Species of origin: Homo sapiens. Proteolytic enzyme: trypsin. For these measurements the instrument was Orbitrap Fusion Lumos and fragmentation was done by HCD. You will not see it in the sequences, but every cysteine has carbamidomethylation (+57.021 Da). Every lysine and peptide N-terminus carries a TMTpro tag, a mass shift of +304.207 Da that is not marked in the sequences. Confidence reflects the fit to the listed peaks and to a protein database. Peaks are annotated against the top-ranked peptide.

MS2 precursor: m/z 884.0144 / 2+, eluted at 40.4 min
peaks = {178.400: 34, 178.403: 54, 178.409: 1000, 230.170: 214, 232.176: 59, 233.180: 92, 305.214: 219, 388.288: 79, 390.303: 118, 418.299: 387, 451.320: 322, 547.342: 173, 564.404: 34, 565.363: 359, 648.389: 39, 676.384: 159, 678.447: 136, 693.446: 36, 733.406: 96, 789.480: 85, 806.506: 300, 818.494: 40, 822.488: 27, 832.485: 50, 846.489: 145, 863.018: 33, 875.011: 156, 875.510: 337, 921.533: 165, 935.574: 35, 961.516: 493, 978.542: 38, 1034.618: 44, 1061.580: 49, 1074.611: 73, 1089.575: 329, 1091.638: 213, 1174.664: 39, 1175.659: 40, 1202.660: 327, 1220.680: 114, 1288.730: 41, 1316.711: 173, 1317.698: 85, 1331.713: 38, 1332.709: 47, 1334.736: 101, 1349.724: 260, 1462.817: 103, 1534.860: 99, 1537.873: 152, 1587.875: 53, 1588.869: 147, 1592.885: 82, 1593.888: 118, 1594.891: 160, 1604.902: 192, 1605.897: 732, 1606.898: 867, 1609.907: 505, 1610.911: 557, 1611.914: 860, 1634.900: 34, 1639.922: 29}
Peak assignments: 305.21 tag ion | 390.30 a1 | 418.30 b1 | 451.32 y1 | 547.34 b2 | 565.36 y2 | 648.39 a3 | 676.38 b3 | 678.45 y3 | 733.41 b4 | 789.48 y4-NH3 | 806.51 y4 | 818.49 a5 | 846.49 b5 | 875.01 p-H2O++ | 921.53 y5 | 961.52 b6 | 1034.62 y6 | 1061.58 a7 | 1074.61 y7-NH3 | 1089.58 b7 | 1091.64 y7 | 1174.66 a8 | 1175.66 a8 13C | 1202.66 b8 | 1220.68 y8 | 1316.71 b9 | 1331.71 y9-H2O | 1332.71 y9-H2O 13C | 1349.72 y9
Assignment: IEEGLDQINK
Probability: 99%
Modified residues: only the fixed ones
Error: +4.0 ppm
Bond coverage: 9 of 9
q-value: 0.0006
Protein match: Synaptosomal-associated protein 23 (SNAP23, O00161)
Taxon: Homo sapiens
Order not shown by the fragments: none